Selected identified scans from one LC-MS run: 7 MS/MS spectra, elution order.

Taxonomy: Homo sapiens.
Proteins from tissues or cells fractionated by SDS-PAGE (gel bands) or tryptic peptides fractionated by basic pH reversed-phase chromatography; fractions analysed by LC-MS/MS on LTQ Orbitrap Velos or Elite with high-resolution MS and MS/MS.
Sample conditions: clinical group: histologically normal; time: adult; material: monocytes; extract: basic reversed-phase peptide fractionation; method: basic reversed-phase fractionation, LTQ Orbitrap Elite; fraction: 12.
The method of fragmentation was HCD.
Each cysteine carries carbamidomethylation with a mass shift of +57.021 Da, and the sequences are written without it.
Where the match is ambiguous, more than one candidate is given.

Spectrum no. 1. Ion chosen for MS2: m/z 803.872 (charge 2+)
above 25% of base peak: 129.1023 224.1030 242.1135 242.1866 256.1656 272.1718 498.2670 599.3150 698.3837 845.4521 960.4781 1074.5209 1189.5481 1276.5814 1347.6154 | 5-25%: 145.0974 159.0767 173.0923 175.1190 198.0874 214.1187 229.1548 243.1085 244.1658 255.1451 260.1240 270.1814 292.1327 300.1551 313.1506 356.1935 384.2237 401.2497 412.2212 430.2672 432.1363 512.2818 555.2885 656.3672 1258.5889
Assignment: ASTASDNDFVTPEPR
Probability: 99%
Fragment assignments: {"599.3150": "y5", "498.2670": "y4", "272.1718": "y2", "1276.5814": "y11", "242.1135": "b3-H2O", "845.4521": "y7", "698.3837": "y6", "1074.5209": "y9", "1189.5481": "y10", "960.4781": "y8", "1347.6154": "y12", "255.1451": "y2-NH3", "313.1506": "b4-H2O", "175.1190": "y1", "260.1240": "b3", "432.1363": "SDND internal", "173.0923": "TA internal", "159.0767": "b2", "145.0974": "TA-CO internal"}

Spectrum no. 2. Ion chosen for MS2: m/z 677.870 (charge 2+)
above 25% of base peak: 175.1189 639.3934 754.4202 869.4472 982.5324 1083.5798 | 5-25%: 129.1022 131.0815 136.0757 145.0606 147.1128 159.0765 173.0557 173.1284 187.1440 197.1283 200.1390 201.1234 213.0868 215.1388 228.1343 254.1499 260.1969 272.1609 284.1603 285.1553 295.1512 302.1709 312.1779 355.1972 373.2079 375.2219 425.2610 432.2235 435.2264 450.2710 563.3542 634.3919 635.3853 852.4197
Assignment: ASLTLN[Deamidated]DTLLHR
Probability: 99%
Fragment assignments: {"869.4472": "y7", "982.5324": "y8", "639.3934": "y5", "1083.5798": "y9", "754.4202": "y6", "175.1189": "y1", "355.1972": "b4-H2O", "187.1440": "LT-CO internal", "254.1499": "b3-H2O", "215.1388": "LT internal", "373.2079": "b4", "159.0765": "b2", "312.1779": "y2", "852.4197": "y7-NH3", "197.1283": "LT-H2O internal", "173.1284": "SL-CO internal", "425.2610": "y3", "284.1603": "SLT-H2O internal", "201.1234": "SL internal", "302.1709": "SLT internal", "295.1512": "y2-NH3", "435.2264": "y7++", "131.0815": "a2", "272.1609": "b3"}

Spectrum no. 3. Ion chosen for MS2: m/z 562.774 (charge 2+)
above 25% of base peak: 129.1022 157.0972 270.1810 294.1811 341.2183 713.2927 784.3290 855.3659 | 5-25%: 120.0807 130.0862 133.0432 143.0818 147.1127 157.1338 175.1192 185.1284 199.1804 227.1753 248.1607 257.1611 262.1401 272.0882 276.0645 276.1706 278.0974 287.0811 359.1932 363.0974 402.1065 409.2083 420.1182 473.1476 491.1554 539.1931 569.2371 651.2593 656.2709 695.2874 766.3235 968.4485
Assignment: [Carbamyl]-LLAAGSCDFK
Probability: 99%
Fragment assignments: {"157.0972": "b1", "270.1810": "b2", "129.1022": "a1", "855.3659": "y8", "784.3290": "y7", "713.2927": "y6", "294.1811": "y2", "341.2183": "b3", "147.1127": "y1", "656.2709": "y5", "420.1182": "GSCD internal", "409.2083": "y3", "569.2371": "y4", "968.4485": "y9", "276.0645": "CD internal", "766.3235": "y7-H2O", "363.0974": "SCD internal", "695.2874": "y6-H2O", "120.0807": "imm. F", "185.1284": "LA internal", "130.0862": "y1-NH3", "157.1338": "LA-CO internal", "143.0818": "AA internal", "276.1706": "y2-H2O", "133.0432": "imm. C(cam)"}

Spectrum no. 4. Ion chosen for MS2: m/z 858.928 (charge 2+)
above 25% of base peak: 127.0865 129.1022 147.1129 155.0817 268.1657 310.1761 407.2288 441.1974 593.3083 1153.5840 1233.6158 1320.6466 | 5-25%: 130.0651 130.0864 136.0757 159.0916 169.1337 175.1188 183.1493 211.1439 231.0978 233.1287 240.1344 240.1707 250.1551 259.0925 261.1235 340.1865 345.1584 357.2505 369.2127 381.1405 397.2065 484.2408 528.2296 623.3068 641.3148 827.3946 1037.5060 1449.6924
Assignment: GPLESPVEDSLWPYK
Probability: 99%
Fragment assignments: {"155.0817": "b2", "407.2288": "y3", "127.0865": "a2", "593.3083": "y4", "129.1022": "y1-H2O", "1233.6158": "y10", "268.1657": "b3", "310.1761": "y2", "1320.6466": "y11", "147.1129": "y1", "441.1974": "PVED internal", "159.0916": "imm. W", "240.1707": "a3", "233.1287": "PY-CO internal", "261.1235": "PY internal", "641.3148": "PVEDSL internal", "397.2065": "b4", "369.2127": "a4", "340.1865": "PLE internal", "183.1493": "PL-CO internal", "528.2296": "PVEDS internal", "136.0757": "imm. Y", "250.1551": "b3-H2O", "1449.6924": "y12", "211.1439": "PL internal", "484.2408": "b5", "130.0864": "y1-NH3"}

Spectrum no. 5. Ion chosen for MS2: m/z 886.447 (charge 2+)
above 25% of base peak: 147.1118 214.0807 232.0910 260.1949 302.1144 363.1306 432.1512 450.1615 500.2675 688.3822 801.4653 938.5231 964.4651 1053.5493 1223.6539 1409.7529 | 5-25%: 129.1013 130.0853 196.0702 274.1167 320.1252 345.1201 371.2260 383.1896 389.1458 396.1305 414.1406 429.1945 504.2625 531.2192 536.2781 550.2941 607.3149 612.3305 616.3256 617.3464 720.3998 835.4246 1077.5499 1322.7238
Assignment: [Carbamyl]-STMSVGIDHLALDEIK
Probability: 99%
Fragment assignments: {"214.0807": "b2-H2O", "1223.6539": "y11", "432.1512": "b4-H2O", "688.3822": "y6", "147.1118": "y1", "363.1306": "b3", "260.1949": "y2", "1053.5493": "y9", "1409.7529": "y13", "938.5231": "y8", "450.1615": "b4", "801.4653": "y7", "232.0910": "b2", "302.1144": "TMS-H2O internal", "345.1201": "b3-H2O", "130.0853": "y1-NH3", "129.1013": "y1-H2O", "1322.7238": "y12", "612.3305": "y11++", "617.3464": "y5", "371.2260": "y3-H2O", "504.2625": "y4", "531.2192": "b5-H2O", "429.1945": "ALDE internal", "320.1252": "TMS internal"}

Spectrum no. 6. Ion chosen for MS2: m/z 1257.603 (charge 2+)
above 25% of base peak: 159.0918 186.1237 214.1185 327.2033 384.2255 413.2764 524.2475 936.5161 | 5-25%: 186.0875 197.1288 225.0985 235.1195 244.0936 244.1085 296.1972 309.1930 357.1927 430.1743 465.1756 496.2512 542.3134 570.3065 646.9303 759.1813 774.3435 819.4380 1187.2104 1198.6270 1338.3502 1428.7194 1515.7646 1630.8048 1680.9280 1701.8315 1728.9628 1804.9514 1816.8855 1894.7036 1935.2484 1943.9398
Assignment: NVLGWQDANSTEFDPTTSHPVVV as its M+1 isotope
Probability: 90%
Fragment assignments: {"936.5161": "y9", "214.1185": "b2", "186.1237": "a2", "159.0918": "imm. W", "384.2255": "b4", "524.2475": "PTTSH internal", "327.2033": "b3", "413.2764": "y4", "1198.6270": "y11", "197.1288": "PV internal", "244.1085": "GW internal", "570.3065": "b5", "542.3134": "a5", "235.1195": "HP internal", "430.1743": "WQD internal", "244.0936": "QD internal", "186.0875": "AN internal", "225.0985": "SH internal", "1428.7194": "y13", "357.1927": "LGW internal", "296.1972": "PVV internal", "309.1930": "b3-H2O"}

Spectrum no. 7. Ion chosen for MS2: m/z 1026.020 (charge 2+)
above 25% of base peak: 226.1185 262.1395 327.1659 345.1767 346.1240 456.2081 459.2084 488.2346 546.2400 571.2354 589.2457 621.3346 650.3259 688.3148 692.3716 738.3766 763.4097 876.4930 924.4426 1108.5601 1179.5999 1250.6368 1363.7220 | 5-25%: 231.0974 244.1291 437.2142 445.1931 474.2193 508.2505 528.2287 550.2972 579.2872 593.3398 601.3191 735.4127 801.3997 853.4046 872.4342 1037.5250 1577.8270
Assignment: [Carbamyl]-SLTEDVLAAALADHLPEDK
Probability: 99%
Fragment assignments: {"488.2346": "y4", "589.2457": "b5", "346.1240": "TED internal", "345.1767": "b3", "1250.6368": "y12", "688.3148": "b6", "226.1185": "b2-H2O", "1363.7220": "y13", "456.2081": "b4-H2O", "327.1659": "b3-H2O", "1179.5999": "y11", "459.2084": "LTED internal", "1108.5601": "y10", "738.3766": "y6", "924.4426": "y8", "262.1395": "y2", "571.2354": "b5-H2O", "601.3191": "y5", "1037.5250": "y9", "1577.8270": "y15", "437.2142": "LADH internal", "474.2193": "b4", "801.3997": "b7", "445.1931": "TEDV internal", "231.0974": "TE internal", "244.1291": "b2", "872.4342": "b8", "853.4046": "y7"}